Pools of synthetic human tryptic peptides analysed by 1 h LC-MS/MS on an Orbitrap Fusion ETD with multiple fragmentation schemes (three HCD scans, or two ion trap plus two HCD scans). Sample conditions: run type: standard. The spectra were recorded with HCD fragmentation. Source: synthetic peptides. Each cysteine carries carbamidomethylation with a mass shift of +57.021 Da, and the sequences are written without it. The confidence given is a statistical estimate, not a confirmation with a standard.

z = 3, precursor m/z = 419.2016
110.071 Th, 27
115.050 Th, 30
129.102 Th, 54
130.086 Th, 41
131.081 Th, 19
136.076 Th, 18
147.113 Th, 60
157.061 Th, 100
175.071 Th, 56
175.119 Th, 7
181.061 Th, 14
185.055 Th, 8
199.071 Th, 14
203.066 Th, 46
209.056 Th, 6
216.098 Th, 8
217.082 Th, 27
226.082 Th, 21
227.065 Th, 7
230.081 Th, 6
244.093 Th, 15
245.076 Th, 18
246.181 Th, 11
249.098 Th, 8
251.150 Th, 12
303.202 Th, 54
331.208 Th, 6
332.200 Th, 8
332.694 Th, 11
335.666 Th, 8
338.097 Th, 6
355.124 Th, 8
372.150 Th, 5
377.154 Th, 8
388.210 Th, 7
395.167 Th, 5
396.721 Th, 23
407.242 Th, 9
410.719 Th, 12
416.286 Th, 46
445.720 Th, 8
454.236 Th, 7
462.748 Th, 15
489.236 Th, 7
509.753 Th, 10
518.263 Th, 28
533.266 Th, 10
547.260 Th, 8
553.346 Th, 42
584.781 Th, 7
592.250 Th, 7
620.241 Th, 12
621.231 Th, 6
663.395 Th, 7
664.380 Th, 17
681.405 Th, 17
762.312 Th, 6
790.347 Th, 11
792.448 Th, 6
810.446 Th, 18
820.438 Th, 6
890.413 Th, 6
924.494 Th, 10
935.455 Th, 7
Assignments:
147.113	y1+ +K
246.181	y2+ +V
303.202	y3+ +G
416.286	y4+ +L
553.346	y5+ +H
681.405	y6+ +Q
810.446	y7+ +E
924.494	y8+ +N
462.748	y8++
584.781	y10++ +DE
203.066	b2+ +SD
129.102	y1-H2O+
130.086	y1-NH3+
664.380	y6-NH3+
332.694	y6-NH3++
396.721	y7-H2O++
454.236	y8-NH3++
518.263	y9-H2O++
185.055	b2-H2O+
175.071	a2+
216.098	int EN-CO
217.082	int DE-CO
226.082	int EN-H2O
227.065	int DE-H2O
244.093	int EN
245.076	int DE
251.150	int HL
372.150	int NEQ
377.154	int EQH-H2O
395.167	int EQH
407.242	int HLGV
110.071	imm H
Ranking:
  SDENEQHLGVK - very strong, 99%
Molecular formula: C51H82N16O21
Calculated mass: 1254.5840 Da
Backbone bonds with an ion: 10 of 10
Order not fixed by the main ion series: none